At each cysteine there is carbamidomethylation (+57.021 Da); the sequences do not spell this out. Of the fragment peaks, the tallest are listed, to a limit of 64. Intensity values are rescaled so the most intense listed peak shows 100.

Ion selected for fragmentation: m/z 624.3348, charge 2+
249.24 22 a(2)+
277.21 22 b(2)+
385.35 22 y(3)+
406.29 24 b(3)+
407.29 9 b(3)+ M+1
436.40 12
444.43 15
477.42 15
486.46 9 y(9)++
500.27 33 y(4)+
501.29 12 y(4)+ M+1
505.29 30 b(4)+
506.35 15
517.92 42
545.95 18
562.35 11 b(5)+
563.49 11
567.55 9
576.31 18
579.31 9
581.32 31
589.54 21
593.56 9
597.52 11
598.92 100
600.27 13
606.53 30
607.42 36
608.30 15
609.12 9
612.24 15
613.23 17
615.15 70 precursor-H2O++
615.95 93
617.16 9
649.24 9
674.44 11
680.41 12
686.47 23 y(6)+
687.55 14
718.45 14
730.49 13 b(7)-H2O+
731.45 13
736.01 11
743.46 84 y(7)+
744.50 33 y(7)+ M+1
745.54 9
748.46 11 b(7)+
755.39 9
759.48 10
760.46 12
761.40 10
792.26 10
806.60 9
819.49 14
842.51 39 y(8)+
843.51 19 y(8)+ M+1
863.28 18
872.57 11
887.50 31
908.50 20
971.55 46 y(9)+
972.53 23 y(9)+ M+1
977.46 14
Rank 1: YLEVGSVDPLR
Reliability: confident
Theoretical neutral mass: 1246.6558 Da
Matched intensity: 40%
Bonds covered: 6 of 10
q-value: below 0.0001
Neutral mass: 1246.655 Da
Residues whose order the peaks leave open: Y1-L2, S6-V7, P9-R11

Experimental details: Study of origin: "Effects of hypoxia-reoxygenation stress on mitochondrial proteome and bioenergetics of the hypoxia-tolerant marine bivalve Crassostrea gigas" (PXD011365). Source organism: Magallana gigas. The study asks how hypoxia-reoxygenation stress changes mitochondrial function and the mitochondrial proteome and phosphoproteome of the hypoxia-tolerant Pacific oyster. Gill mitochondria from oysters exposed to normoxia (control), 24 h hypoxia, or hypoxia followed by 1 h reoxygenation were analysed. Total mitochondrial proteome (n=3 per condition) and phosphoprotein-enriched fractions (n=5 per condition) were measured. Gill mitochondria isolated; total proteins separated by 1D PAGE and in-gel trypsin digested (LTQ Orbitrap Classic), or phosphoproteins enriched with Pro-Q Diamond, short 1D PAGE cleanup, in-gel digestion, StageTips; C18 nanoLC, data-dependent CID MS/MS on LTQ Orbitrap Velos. The proteins had been digested by trypsin. The fragment scans are low resolution (about ±0.5 m/z).